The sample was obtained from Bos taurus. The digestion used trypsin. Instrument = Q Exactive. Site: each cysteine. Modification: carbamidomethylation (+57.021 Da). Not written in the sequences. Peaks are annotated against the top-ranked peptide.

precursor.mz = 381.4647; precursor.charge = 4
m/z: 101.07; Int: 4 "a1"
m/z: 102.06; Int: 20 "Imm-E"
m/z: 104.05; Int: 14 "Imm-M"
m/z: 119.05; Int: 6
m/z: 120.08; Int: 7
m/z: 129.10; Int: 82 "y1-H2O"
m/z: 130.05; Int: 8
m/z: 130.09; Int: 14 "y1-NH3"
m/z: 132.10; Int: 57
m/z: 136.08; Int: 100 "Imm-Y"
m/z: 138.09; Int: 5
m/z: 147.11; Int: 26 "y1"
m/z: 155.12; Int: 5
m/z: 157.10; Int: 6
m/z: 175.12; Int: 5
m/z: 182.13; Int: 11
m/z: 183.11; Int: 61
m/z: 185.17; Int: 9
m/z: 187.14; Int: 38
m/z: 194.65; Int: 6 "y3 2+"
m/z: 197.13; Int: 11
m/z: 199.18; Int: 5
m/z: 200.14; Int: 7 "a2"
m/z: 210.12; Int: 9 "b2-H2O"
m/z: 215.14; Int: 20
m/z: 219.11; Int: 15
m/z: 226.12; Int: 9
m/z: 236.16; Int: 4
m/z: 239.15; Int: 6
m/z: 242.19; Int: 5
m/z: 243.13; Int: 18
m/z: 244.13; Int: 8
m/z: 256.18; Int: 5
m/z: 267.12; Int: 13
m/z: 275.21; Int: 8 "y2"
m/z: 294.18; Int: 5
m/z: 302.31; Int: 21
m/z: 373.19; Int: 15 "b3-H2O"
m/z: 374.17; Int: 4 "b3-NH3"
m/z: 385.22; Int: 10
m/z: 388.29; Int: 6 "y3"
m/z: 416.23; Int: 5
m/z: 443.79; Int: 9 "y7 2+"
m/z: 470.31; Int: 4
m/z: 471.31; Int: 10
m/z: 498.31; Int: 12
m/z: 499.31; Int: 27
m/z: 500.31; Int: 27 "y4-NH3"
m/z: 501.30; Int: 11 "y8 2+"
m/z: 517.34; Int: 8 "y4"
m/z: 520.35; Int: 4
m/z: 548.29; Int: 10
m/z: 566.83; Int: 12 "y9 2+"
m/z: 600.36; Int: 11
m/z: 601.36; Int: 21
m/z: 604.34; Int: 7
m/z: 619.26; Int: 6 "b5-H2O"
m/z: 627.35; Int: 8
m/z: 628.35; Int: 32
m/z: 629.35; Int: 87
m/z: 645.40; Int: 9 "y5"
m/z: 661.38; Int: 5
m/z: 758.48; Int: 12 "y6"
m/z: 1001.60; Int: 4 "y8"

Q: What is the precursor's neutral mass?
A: 1521.830 Da, calculated as (m/z − 1.00728) × 4.

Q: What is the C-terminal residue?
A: Residue: lysine (K).

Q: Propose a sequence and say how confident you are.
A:
* QVYMDKLQELKK (prob. 99%)

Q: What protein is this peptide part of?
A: Heat shock 70 kDa protein 4L (HSPA4L, A0A3Q1M7L5), residues 856 to 867.

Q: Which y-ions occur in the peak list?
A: y1, y2, y3, y4, y5, y6, y7, y8 and y9.

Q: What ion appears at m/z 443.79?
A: That's y7 2+ at m/z 443.79, in other words the last 7 residues (KLQELKK), charge 2+.